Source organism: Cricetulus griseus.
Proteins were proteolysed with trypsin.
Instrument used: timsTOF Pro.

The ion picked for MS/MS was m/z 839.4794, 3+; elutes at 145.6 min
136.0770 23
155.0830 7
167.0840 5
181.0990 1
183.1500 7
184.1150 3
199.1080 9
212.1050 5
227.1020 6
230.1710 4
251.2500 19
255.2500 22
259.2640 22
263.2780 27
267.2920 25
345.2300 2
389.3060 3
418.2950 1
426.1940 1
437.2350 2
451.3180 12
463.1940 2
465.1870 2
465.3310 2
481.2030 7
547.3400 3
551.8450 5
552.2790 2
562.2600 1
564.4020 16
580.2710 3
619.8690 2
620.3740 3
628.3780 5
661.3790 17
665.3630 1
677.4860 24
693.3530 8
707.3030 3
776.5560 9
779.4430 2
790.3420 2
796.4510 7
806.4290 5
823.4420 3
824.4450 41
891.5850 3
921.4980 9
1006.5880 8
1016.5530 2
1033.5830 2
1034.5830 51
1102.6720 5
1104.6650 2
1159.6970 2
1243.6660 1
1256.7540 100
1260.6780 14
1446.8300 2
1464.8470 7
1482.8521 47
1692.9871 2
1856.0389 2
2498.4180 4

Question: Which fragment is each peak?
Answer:
y_1: 451.32
y_2: 564.40
y_3: 677.49
y_4: 776.56
y_5: 891.59
y_7: 1102.67
y_7++: 551.85
y_8: 1159.70
y_9: 1256.75
y_11: 1482.85
y_13: 1692.99
y_14: 1856.04
b_1: 418.30
b_2: 547.34
b_3: 661.38
b_4: 824.45
b_5: 921.50
b_6: 1034.58
b_8: 1260.68
y_9-H2O++: 619.87
y_9-NH3++: 620.37
y_11-H2O: 1464.85
b_4-H2O: 806.43
b_8-NH3: 1243.67
a_4: 796.45
a_6: 1006.59
int(PG): 155.08
int(PE-CO): 199.11
int(PE): 227.10
int(PNDV): 426.19
int(PIPE): 437.24
int(PGPND): 481.20
int(PGPNDV): 580.27
imm(Y): 136.08

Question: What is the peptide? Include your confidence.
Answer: (+304.21)-LENYPIPEPGPNDVLLK(+304.21)
Match confidence: near certain, 99%
Alternative assignments: none close

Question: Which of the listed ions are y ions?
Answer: y1, y2, y3, y4, y5, y7, y8, y9, y11, y13 and y14.

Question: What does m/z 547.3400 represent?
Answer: At m/z 547.3400 the ion is b_2, which denotes the first 2 residues (LE), charge 1+.

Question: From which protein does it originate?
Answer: Sorbitol dehydrogenase (Sord, G3H0S4), residues 22 to 38.

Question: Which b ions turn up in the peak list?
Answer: b1, b2, b3, b4, b5, b6 and b8.